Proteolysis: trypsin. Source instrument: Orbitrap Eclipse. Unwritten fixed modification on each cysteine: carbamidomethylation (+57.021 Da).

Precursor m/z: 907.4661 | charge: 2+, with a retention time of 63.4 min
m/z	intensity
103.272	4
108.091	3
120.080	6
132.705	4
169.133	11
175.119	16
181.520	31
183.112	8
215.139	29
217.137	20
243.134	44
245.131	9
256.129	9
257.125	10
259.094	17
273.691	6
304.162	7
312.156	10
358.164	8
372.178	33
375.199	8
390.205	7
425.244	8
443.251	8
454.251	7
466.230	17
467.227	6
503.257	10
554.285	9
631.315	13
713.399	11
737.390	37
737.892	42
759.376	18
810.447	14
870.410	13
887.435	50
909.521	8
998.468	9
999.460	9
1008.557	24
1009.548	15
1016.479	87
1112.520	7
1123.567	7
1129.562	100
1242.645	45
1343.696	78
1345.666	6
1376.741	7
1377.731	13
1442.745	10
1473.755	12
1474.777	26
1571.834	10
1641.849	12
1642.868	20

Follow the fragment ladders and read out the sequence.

The uncharged mass of the precursor at m/z 907.4661 (2+) is 1812.918 Da.

y ions in order from the C-terminus, measured from water plus a proton (19.018):
y1 175.119: +156.101 = R
y2 304.162: +129.043 = E
y3 375.199: +71.037 = A
y4 503.257: +128.058 = Q
y5 631.315: +128.058 = Q
y6 759.376: +128.061 = Q
y7 887.435: +128.059 = Q
y8 1016.479: +129.044 = E
y9 1129.562: +113.083 = L/I
y10 1242.645: +113.083 = L/I
y11 1343.696: +101.051 = T
Step from the last y ion to MH+: 470.23 = residues left unassigned

The b series goes from the N-terminus, and its starting value is a proton (1.007):
b2 243.134: +242.127 = a gap, perhaps E + L/I, or K + N
b3 372.178: +129.044 = E

Across the two ladders, b 372.178 to the complement of y 1343.696: 99.06 = V

These steps get as far as <gap 242.127>EVTLLEQQQQAER, leaving the gaps open. L is written for L/I.

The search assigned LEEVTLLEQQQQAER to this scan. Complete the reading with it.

242.127 Da is LE, whose residues add up to 242.127.
Total: 1812.922 Da calculated, 1812.918 Da from the precursor.

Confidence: near certain
Identified fragments: 175.12 = y1 +R, 304.16 = y2 +E, 375.20 = y3 +A, 503.26 = y4 +Q, 631.32 = y5 +Q, 759.38 = y6 +Q, 887.44 = y7 +Q, 1016.48 = y8 +E, 1129.56 = y9 +L, 1242.65 = y10 +L, 1343.70 = y11 +T, 243.13 = b2 +LE, 372.18 = b3 +E, 870.41 = y7-NH3, 998.47 = y8-H2O, 999.46 = y8-NH3, 554.29 = b5-H2O, 215.14 = a2, 257.13 = int(QQ), 259.09 = int(EE), 358.16 = int(EEV), 443.25 = int(EVTL)